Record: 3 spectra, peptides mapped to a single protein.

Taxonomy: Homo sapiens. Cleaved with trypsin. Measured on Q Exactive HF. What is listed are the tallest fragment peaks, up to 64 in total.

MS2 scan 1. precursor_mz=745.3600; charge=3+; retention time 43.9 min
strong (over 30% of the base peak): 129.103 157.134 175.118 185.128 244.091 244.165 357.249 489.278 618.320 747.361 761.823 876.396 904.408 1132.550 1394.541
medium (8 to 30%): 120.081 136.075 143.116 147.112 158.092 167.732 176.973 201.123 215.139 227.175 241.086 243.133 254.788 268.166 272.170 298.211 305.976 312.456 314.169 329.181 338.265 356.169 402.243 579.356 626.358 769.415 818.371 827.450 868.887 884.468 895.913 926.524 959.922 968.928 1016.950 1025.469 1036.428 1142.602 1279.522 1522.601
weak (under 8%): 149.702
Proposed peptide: LALEATIKDNEC[+57.0215]EEESGGIR (confident)
Matched peaks:
157.134: a2
158.092: y1-NH3
175.118: y1
185.128: b2
215.139: int(TI)
243.133: int(LE)
244.091: int(NE)
298.211: b3
314.169: int(ALE)
402.243: y4
489.278: y5
618.320: y6
747.361: y7
761.823: y13^2+
818.371: y14^2+
868.887: y15^2+
876.396: y8
904.408: y16^2+
959.922: y17-H2O^2+
968.928: y17^2+
1016.950: y18-NH3^2+
1025.469: y18^2+
1036.428: y9
1279.522: y11
1394.541: y12

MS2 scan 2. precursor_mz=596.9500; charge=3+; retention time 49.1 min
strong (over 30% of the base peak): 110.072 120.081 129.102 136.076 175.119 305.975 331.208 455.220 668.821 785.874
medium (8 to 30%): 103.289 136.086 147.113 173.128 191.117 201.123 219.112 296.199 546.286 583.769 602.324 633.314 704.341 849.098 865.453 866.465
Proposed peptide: AFYAAVAADC[+57.0215]FRDGVR (fairly confident)
Matched peaks:
120.081: F immonium
136.076: Y immonium
175.119: y1
191.117: a2
219.112: b2
331.208: y3
455.220: y7^2+
583.769: y10^2+
633.314: y11^2+
668.821: y12^2+
704.341: y13^2+
785.874: y14^2+

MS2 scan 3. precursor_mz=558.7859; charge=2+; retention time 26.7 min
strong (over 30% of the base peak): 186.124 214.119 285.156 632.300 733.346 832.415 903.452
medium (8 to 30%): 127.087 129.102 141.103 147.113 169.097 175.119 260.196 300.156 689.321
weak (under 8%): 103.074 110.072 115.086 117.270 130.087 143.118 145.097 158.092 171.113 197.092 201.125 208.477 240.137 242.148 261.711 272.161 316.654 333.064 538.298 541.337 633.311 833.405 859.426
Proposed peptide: NVAVTPSSADR (confident)
Matched peaks:
143.118: int(VA-CO)
158.092: y1-NH3
171.113: int(VA)
175.119: y1
186.124: a2
197.092: b2-NH3
201.125: int(VT)
214.119: b2
272.161: int(AVT)
285.156: b3
316.654: y6^2+
632.300: y6
733.346: y7
832.415: y8
903.452: y9

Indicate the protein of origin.
Solute carrier family 12 member 1 (SLC12A1, Q13621).

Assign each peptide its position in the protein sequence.
NVAVTPSSADR (141-151), AFYAAVAADCFRDGVR (746-761), LALEATIKDNECEEESGGIR (839-858).

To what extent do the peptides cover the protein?
47 out of 1099 residues (4%).